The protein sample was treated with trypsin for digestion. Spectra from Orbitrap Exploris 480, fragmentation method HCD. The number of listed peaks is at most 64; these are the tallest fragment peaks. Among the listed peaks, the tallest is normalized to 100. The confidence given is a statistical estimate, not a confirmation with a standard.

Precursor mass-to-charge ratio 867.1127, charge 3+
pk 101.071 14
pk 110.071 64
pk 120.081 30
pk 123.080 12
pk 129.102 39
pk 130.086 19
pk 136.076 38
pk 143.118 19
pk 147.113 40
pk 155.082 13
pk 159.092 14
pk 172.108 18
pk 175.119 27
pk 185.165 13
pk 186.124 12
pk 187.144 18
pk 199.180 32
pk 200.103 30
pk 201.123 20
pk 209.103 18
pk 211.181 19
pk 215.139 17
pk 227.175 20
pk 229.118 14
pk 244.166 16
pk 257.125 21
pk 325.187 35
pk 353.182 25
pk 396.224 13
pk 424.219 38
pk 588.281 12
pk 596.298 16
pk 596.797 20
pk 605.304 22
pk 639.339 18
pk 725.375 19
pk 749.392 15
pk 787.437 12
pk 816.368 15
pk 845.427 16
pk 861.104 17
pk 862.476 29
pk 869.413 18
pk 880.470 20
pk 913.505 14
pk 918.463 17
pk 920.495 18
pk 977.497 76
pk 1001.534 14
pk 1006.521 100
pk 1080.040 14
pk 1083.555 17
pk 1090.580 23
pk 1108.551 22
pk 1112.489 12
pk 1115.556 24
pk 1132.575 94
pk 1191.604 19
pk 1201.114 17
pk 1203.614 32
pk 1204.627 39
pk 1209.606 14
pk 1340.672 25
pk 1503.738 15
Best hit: QAGIAM[+15.9949]PQVAIYHAPDINAFATGAR, very likely, 90%
Modifications: oxidation on M6
Explained intensity: 57%
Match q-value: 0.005
Order not fixed by the main ion series: Q1-A2, P7-I11, P15-D16, I17-A24
Annotation:
a1 101.07
imm(H) 110.07
imm(F) 120.08
imm(Y) 136.08
a2 172.11
y1 175.12
b2 200.10
DI-CO internal 201.12
HA internal 209.10
DI internal 229.12
b3 257.13
PQV internal 325.19
b4-NH3 353.18
PQVA internal 396.22
b5-NH3 424.22
b6 588.28
y6-NH3 605.30
b14-H2O++ 725.38
b8-CH4SO 749.39
parent-H2O+++ 861.10
y9 920.50
y19++ 1006.52
y20++ 1080.04
y21-CH4SO++ 1083.56
y21++ 1115.56
y11 1132.58
y23-H2O++ 1191.60
y12 1203.61
y12 isotope 1204.63
y13 1340.67
y14 1503.74